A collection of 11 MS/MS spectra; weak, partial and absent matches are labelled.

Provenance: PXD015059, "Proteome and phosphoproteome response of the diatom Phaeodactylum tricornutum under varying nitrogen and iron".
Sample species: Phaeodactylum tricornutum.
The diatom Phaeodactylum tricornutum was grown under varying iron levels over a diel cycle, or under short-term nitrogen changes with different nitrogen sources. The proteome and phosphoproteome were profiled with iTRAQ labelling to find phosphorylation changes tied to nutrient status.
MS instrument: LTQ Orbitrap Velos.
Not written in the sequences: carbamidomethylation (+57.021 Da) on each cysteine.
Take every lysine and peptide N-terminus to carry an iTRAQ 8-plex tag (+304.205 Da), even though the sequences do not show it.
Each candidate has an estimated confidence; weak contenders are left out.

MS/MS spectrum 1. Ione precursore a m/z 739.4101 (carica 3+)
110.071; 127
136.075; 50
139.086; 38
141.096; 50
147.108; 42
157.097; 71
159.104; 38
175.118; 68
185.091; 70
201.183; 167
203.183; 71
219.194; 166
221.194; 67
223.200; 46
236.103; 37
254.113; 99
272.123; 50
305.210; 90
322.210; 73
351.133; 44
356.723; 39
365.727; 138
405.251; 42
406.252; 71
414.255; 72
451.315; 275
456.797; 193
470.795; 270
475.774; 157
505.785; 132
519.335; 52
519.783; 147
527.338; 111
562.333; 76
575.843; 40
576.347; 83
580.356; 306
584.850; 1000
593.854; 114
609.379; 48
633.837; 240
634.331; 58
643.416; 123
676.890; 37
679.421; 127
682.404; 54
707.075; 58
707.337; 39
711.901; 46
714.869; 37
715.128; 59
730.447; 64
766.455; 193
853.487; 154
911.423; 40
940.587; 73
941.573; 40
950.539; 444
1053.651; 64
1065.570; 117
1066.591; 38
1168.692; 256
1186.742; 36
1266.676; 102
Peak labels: 451.315 y1 +K, 580.356 y2 +E, 679.421 y3 +V, 766.455 y4 +S, 853.487 y5 +S, 950.539 y6 +P, 475.774 y6++, 1065.570 y7 +D, 519.783 b6++, 1266.676 b8 +LD, 633.837 b8++, 643.416 b3-H3PO4, 322.210 b3-H3PO4++, 730.447 b4-H3PO4, 365.727 b4-H3PO4++, 414.255 b5-H3PO4++, 940.587 b6-H3PO4, 470.795 b6-H3PO4++, 527.338 b7-H3PO4++, 1168.692 b8-H3PO4, 584.850 b8-H3PO4++, 676.890 b10-H3PO4++, 157.097 internal-SP-CO, 185.091 internal-SP, 254.113 internal-PSS-H2O, 272.123 internal-PSS, 305.210 cleaved tag, 634.331 b8++ isotope, 1066.591 y7 isotope
Ranked matches: {"RLS(ph)SPLLDPSSVEK": 0.70, "RLSS(ph)PLLDPSSVEK": 0.25}

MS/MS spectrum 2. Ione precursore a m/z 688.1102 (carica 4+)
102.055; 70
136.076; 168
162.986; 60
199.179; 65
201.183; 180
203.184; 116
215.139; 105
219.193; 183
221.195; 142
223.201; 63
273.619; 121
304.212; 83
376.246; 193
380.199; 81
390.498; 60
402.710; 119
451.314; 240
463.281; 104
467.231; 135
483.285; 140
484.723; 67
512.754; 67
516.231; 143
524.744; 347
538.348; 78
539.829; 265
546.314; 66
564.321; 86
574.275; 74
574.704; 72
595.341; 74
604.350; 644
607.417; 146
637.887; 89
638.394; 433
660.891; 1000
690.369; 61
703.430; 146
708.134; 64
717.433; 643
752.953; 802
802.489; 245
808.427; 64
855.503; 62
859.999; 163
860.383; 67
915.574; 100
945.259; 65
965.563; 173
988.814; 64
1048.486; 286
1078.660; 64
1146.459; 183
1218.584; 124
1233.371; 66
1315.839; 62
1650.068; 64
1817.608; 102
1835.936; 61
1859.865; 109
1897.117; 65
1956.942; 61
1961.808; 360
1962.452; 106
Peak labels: 607.417 y2 +KR, 304.212 y2++, 965.563 y6, 483.285 y6++, 1078.660 y7 +I, 539.829 y7++, 604.350 y8++ +E, 660.891 y9++ +L, 717.433 y10++ +L, 752.953 y11++ +A, 802.489 y12++ +V, 859.999 y13++ +D, 376.246 b1 +A, 463.281 b2 +S, 564.321 b3 +T, 1146.459 b8, 1956.942 b16, 595.341 y8-H2O++, 546.314 b3-H2O, 690.369 b5-H3PO4, 1048.486 b8-H3PO4, 1218.584 b10-H3PO4, 215.139 internal-IT, 102.055 imm E
Ranked matches: {"ASTGS(ph)NEDVALLEITAADKR": 0.85, "AST(ph)GSNEDVALLEITAADKR": 0.10}

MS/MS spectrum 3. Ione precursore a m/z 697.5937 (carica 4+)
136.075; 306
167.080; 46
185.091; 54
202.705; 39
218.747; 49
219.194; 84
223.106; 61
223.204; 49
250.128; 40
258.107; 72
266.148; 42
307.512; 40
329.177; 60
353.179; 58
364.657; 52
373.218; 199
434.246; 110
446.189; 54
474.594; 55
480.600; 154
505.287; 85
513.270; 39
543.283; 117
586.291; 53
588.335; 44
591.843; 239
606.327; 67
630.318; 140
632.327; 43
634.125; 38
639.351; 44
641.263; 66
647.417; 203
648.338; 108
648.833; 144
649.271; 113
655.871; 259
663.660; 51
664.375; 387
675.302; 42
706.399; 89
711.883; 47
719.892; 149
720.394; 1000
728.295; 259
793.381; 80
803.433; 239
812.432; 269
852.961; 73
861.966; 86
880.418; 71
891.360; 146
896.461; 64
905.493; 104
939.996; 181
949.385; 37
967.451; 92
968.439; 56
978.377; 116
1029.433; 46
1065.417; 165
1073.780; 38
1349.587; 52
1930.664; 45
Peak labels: 373.218 y3 +PTR, 641.263 y5 +TS(ph), 728.295 y6 +S, 364.657 y6++, 891.360 y7 +Y, 446.189 y7++, 978.377 y8 +S, 1065.417 y9 +S, 434.246 b1 +E, 505.287 b2 +A, 606.327 b3 +T, 591.843 b6++ +SGK, 655.871 b7++ +Q, 720.394 b8++ +E, 812.432 b10++ +PS, 861.966 b11++ +V, 905.493 b12++ +S, 543.283 y5-H3PO4, 630.318 y6-H3PO4, 793.381 y7-H3PO4, 880.418 y8-H3PO4, 967.451 y9-H3PO4, 588.335 b3-H2O, 711.883 b8-NH3++, 803.433 b10-H2O++, 852.961 b11-H2O++, 896.461 b12-H2O++, 939.996 b13-H2O++, 167.080 internal-PS-H2O, 185.091 internal-PS, 258.107 internal-QE, 136.075 imm Y, 968.439 y9-H3PO4 isotope
Ranked matches: {"EATSGKQEPSVSSYSTS(ph)PTR": 0.85, "EATSGKQEPSVSSYST(ph)SPTR": 0.15}

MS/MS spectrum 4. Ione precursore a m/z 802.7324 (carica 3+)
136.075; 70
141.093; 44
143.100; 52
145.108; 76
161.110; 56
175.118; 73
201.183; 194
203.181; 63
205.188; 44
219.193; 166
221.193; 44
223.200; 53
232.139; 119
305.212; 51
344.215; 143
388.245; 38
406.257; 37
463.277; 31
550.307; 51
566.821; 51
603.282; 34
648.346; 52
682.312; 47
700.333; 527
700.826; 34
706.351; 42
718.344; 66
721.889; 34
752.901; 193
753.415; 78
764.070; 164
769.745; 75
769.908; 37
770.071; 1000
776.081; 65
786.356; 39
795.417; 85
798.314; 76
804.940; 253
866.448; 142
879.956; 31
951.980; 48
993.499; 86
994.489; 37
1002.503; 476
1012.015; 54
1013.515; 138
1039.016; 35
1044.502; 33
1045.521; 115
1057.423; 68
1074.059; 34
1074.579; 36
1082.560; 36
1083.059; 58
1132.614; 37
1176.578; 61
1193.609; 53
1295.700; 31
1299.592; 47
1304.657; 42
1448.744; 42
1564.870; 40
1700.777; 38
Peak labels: 175.118 y1 +R, 232.139 y2 +G, 798.314 y7, 406.257 b1 +T, 463.277 b2 +G, 550.307 b3 +S, 795.417 b6 +SSA, 866.448 b7 +A, 1013.515 b8 +F, 1176.578 b9 +Y, 804.940 b10++ +K, 603.282 y6-H3PO4, 700.333 y7-H3PO4, 566.821 y8-H3PO4++, 1295.700 y9-H3PO4, 648.346 y9-H3PO4++, 721.889 y10-H3PO4++, 879.956 y14-H3PO4++, 951.980 y16-H3PO4++, 770.071 precursor-H3PO4+++, 136.075 imm Y, 305.212 cleaved tag
Ranked matches: {"TGSSSAAFYKPSSQS(ph)GR": 0.45, "TGSSSAAFYKPSS(ph)QSGR": 0.30, "TGSSSAAFYKPS(ph)SQSGR": 0.20}

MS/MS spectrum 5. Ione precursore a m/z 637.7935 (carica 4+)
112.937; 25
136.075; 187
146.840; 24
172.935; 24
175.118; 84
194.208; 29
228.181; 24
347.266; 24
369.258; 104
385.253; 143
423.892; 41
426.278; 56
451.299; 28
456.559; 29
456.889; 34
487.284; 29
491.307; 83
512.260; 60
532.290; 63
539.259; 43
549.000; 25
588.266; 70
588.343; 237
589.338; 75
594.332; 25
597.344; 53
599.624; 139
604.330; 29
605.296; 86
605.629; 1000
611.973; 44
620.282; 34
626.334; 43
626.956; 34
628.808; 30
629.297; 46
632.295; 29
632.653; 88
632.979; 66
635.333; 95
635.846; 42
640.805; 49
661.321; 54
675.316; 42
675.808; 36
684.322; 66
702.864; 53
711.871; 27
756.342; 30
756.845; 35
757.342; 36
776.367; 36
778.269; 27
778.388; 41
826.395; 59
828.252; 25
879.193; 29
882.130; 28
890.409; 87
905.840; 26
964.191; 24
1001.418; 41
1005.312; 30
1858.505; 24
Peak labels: 175.118 y1 +R, 385.253 y3 +PL, 532.290 y4 +M(ox), 661.321 y5 +E, 776.367 y6 +D, 890.409 y7 +N, 369.258 b1++ +K, 426.278 b2++ +N, 640.805 b5++ +S(ph)M(ox)D, 684.322 b6++ +S, 826.395 y7-CH4SO, 1001.418 y8-NH3, 632.295 b5-NH3++, 635.333 b6-H3PO4++, 675.316 b6-H2O++, 675.808 b6-NH3++, 756.845 b7-H2O++, 757.342 b7-NH3++, 136.075 imm Y
Ranked matches: {"KNS(ph)M(ox)DSYQNDEM(ox)PLR": 0.75, "KNSM(ox)DS(ph)YQNDEM(ox)PLR": 0.20}

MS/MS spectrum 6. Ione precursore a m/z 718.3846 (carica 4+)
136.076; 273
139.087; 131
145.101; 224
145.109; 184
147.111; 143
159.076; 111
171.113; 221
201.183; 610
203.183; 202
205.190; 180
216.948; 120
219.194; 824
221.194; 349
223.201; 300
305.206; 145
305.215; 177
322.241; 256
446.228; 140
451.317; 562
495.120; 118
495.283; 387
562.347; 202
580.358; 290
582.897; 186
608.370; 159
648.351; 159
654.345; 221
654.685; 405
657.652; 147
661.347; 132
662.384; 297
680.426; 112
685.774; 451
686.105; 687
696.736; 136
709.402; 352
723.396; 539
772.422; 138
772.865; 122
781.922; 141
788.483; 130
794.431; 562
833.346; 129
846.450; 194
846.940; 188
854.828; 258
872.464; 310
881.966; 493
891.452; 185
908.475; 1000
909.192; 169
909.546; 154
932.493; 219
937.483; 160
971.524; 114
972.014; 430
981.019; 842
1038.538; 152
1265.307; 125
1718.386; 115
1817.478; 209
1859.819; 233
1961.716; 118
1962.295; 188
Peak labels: none
Ranked matches: not identified

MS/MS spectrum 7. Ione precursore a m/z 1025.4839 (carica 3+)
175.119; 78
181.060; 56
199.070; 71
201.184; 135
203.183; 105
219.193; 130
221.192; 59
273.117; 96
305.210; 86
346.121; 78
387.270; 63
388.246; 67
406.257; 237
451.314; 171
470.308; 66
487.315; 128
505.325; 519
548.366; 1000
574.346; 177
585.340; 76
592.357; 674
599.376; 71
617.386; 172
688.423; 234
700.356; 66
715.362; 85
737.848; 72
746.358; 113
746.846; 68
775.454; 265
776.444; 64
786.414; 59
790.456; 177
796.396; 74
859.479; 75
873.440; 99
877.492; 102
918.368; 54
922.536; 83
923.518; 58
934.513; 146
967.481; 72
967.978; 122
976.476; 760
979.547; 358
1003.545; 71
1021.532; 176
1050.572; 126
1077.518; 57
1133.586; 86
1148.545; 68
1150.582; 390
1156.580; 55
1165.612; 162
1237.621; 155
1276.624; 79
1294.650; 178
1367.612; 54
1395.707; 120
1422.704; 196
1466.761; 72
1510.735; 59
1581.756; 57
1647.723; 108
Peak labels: 451.314 y1 +K, 548.366 y2 +P, 715.362 y3 +S(ph), 786.414 y4 +A, 873.440 y5 +S, 1077.518 y7 +GF, 1148.545 y8 +A, 406.257 b1 +T, 505.325 b2 +V, 592.357 b3 +S, 790.456 b5 +PT, 877.492 b6 +S, 934.513 b7 +G, 1021.532 b8 +S, 1150.582 b9 +E, 1237.621 b10 +S, 1294.650 b11 +G, 1422.704 b12 +Q, 617.386 y3-H3PO4, 688.423 y4-H3PO4, 775.454 y5-H3PO4, 922.536 y6-H3PO4, 979.547 y7-H3PO4, 1050.572 y8-H3PO4, 1165.612 y9-H3PO4, 1395.707 y11-H3PO4, 1466.761 y12-H3PO4, 487.315 b2-H2O, 574.346 b3-H2O, 859.479 b6-H2O, 1003.545 b8-H2O, 1276.624 b11-H2O, 273.117 internal-SGQ, 346.121 internal-TED, 305.210 cleaved tag, 776.444 y5-H3PO4 isotope
Ranked matches: {"TVSPTSGSESGQSATEDAGFSAS(ph)PK picked at isotope +1": 0.98}

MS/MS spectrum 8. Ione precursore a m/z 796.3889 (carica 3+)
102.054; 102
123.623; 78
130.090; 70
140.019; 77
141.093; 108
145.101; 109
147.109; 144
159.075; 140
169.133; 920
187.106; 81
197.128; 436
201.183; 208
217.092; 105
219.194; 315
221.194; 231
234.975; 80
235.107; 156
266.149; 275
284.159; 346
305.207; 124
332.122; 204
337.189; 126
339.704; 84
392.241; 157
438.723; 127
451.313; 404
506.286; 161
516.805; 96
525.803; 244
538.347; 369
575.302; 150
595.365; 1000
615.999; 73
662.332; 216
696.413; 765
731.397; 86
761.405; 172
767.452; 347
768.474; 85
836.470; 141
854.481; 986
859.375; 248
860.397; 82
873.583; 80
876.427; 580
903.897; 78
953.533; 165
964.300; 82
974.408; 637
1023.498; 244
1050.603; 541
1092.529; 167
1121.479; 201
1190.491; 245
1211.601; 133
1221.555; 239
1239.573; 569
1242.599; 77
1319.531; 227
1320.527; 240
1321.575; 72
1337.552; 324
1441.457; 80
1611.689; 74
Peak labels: 451.313 y1 +K, 538.347 y2 +S, 595.365 y3 +G, 696.413 y4 +T, 767.452 y5 +A, 854.481 y6 +S, 953.533 y7 +V, 1050.603 y8 +P, 525.803 y8++, 392.241 b1 +S, 506.286 b2 +N, 859.375 b5 +S(ph)SV, 974.408 b6 +D, 1121.479 b7 +F, 1337.552 b9 +SE, 339.704 y4-H2O++, 836.470 y6-H2O, 516.805 y8-H2O++, 575.302 b3-H3PO4, 662.332 b4-H3PO4, 761.405 b5-H3PO4, 876.427 b6-H3PO4, 1023.498 b7-H3PO4, 1190.491 b8-H2O, 1239.573 b9-H3PO4, 1319.531 b9-H2O, 1320.527 b9-NH3, 159.075 internal-SA, 169.133 internal-PV-CO, 187.106 internal-SV, 197.128 internal-PV, 217.092 internal-FS-H2O, 235.107 internal-FS, 266.149 internal-PVS-H2O, 284.159 internal-PVS, 102.054 imm E, 305.207 cleaved tag
Ranked matches: {"SNS(ph)SVDFSEPVSATGSK": 0.80, "SNSS(ph)VDFSEPVSATGSK": 0.15}

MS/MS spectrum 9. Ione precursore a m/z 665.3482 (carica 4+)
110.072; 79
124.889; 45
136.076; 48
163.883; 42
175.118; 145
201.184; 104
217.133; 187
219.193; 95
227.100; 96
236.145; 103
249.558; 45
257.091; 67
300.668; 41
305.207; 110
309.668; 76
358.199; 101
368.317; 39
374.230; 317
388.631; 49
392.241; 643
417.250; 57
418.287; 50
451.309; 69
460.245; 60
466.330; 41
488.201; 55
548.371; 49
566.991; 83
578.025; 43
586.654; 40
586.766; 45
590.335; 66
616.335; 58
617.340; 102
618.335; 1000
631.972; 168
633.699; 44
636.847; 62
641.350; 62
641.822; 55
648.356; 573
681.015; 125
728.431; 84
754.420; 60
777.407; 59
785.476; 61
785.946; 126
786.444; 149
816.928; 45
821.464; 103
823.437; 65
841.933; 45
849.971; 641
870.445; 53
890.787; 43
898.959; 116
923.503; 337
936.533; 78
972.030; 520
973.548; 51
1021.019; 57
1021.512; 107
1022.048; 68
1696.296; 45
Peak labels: none
Ranked matches: no confident match

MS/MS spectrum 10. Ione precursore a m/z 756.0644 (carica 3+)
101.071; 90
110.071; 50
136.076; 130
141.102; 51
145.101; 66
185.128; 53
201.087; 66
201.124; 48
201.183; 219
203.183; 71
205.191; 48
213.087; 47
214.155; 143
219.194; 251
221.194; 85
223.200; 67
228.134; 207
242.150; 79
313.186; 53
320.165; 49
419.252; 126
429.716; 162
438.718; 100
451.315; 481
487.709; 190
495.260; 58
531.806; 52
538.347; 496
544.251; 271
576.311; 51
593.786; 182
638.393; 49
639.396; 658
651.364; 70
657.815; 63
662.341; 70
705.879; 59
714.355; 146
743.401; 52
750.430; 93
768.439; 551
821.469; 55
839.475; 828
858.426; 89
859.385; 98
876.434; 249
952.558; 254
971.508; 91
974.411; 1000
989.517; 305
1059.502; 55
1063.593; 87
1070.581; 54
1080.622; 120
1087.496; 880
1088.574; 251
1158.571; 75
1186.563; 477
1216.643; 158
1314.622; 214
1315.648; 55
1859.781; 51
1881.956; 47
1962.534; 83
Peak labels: 451.315 y1 +K, 538.347 y2 +S, 639.396 y3 +T, 768.439 y4 +E, 839.475 y5 +A, 952.558 y6 +L, 1080.622 y7 +Q, 419.252 b1 +N, 859.385 b5, 974.411 b6 +D, 1087.496 b7 +L, 1186.563 b8 +V, 1314.622 b9 +Q, 750.430 y4-H2O, 821.469 y5-H2O, 1063.593 y7-NH3, 531.806 y7-H2O++, 662.341 b4-H3PO4, 876.434 b6-H3PO4, 989.517 b7-H3PO4, 1216.643 b9-H3PO4, 1059.502 a7, 1158.571 a8, 185.128 internal-LA, 201.087 internal-AE, 214.155 internal-QL-CO, 228.134 internal-VQ, 242.150 internal-QL, 313.186 internal-QLA, 101.071 imm Q
Ranked matches: {"NSS(ph)SVDLVQLAETSK": 0.40, "NSSS(ph)VDLVQLAETSK": 0.30, "NS(ph)SSVDLVQLAETSK": 0.25}

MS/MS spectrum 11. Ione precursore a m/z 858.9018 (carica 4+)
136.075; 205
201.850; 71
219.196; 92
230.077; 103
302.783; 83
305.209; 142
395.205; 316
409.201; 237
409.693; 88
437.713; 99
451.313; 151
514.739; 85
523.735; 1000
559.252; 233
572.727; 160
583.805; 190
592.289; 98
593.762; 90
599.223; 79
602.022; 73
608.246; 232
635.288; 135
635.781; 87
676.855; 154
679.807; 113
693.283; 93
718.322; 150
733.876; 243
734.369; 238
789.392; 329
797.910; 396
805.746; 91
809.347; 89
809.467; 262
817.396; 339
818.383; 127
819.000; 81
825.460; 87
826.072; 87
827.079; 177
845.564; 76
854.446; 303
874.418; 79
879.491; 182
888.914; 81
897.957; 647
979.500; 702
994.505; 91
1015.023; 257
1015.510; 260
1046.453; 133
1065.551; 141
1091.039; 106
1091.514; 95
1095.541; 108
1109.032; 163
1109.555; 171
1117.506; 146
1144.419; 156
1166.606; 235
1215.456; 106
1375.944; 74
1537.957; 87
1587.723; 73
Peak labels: 451.313 y1 +K, 879.491 y4 +HYQ, 994.505 y5 +D, 1095.541 y6 +T, 1166.606 y7 +A, 583.805 y7++, 676.855 y9++ +SV, 733.876 y10++ +N, 797.910 y11++ +Q, 854.446 y12++ +I, 897.957 y13++ +S, 979.500 y14++ +Y, 1015.023 y15++ +A, 1065.551 y16++ +T, 1109.032 y17++ +S, 592.289 b3 +GDD, 1144.419 b9, 1215.456 b10 +A, 789.392 y11-NH3++, 718.322 b5-H3PO4, 817.396 b6-H3PO4, 874.418 b7-H3PO4, 1046.453 b9-H3PO4, 1117.506 b10-H3PO4, 230.077 internal-GGD, 136.075 imm Y, 305.209 cleaved tag, 734.369 y10++ isotope, 1015.510 y15++ isotope
Ranked matches: {"GDDGS(ph)VGGDASTAYSIQNSVATDHYQK picked at isotope +1": 0.99}